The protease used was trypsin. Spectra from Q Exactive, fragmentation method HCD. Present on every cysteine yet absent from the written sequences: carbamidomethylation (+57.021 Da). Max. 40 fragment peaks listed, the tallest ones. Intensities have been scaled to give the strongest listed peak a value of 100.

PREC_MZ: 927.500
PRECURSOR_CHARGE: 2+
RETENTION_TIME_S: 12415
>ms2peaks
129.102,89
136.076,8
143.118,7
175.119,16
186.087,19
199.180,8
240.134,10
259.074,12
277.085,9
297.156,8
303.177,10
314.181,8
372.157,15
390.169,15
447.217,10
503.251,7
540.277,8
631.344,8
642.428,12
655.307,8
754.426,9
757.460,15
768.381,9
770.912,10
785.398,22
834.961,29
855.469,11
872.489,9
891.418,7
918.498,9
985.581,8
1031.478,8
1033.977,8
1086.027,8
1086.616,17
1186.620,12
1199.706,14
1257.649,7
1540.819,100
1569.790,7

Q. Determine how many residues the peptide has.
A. A total of 17 residues.

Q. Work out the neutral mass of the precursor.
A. Taking the proton mass 1.00728 off the m/z and then multiplying by 2 gives 1852.985 Da.

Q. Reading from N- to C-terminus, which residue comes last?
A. Arginine, R.

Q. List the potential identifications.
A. GQKPEDLTLDDALGLLR, 99%

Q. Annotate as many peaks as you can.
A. {"y1 +R": 175.119, "y6": 642.428, "y7 +D": 757.460, "y8 +D": 872.489, "y10 +TL": 1086.616, "y11 +L": 1199.706, "y14 +PED": 1540.819, "y14²⁺": 770.912, "y15²⁺ +K": 834.961, "b2 +GQ": 186.087, "b3 +K": 314.181, "b5 +PE": 540.277, "b6 +D": 655.307, "b7 +L": 768.381, "b3-NH3": 297.156, "prec-H2O²⁺": 918.498}

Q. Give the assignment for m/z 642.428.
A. mz=642.428; ion=y6; description=the last 6 residues (ALGLLR), charge 1+

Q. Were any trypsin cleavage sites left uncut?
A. Missed sites: 0.

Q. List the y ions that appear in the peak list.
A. y1, y6, y7, y8, y10, y11, y14 and y15.